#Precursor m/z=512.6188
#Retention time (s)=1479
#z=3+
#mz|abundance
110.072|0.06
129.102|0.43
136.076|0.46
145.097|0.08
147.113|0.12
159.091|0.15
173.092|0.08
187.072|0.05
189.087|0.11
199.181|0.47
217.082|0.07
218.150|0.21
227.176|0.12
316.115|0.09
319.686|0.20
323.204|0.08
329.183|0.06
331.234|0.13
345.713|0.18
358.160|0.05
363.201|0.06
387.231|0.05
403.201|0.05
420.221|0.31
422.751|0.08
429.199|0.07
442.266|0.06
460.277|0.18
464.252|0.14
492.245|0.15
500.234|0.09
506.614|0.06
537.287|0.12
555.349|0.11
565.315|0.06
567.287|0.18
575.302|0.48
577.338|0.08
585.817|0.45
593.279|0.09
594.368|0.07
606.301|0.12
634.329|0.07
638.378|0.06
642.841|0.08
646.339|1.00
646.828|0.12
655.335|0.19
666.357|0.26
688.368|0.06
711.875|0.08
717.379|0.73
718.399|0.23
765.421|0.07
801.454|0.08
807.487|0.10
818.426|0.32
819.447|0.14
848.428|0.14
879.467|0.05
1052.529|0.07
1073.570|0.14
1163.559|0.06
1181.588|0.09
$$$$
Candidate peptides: {"IIKEAYTAADELAK": "99%"}
Calculated mass: 1534.8243 Da | Precursor mass error: +6.7 ppm | Bond coverage: 12 of 13 | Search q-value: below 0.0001 | Measured neutral mass: 1534.835 Da | Order not fixed by the main ion series: K3-E4
Fragment assignments: 147.113 (y1 +K) | 218.150 (y2 +A) | 331.234 (y3 +L) | 460.277 (y4 +E) | 575.302 (y5 +D) | 646.339 (y6 +A) | 717.379 (y7 +A) | 818.426 (y8 +T) | 1052.529 (y10 +AY) | 655.335 (y12^2 +KE) | 711.875 (y13^2 +I) | 227.176 (b2 +II) | 555.349 (b5 +KEA) | 129.102 (y1-H2O) | 442.266 (y4-H2O) | 1163.559 (y11-H2O) | 646.828 (y12-NH3^2) | 801.454 (b7-H2O) | 199.181 (a2) | 506.614 (p-H2O^3) | 145.097 (internal TA-CO) | 173.092 (internal TA) | 187.072 (internal AD) | 316.115 (internal ADE) | 329.183 (internal KEA) | 358.160 (internal DEL) | 429.199 (internal ADEL) | 492.245 (internal KEAY) | 136.076 (immonium Y)
Probably co-isolated: STIHQVVNPPKELWGTSR (4+), giving 189.087 (b2) | 363.201 (y3) | 420.221 (y4) | 567.287 (b5) | 606.301 (y5) | 666.357 (b6) | 765.421 (b7) | 848.428 (y7) | 879.467 (b8) | 1073.570 (b10)

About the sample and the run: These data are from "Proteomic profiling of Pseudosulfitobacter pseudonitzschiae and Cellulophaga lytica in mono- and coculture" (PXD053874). The study covers Cellulophaga lytica and Pseudosulfitobacter pseudonitzschiae. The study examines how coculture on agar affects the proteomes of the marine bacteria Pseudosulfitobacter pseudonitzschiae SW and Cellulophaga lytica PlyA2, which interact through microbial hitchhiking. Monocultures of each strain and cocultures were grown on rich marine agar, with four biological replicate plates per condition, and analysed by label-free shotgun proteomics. Sample details: material: cells from agar colonies; medium: RMAR agar (1.2% agar). Protease: trypsin. MS2 spectra: HCD, acquired on Orbitrap Exploris 480.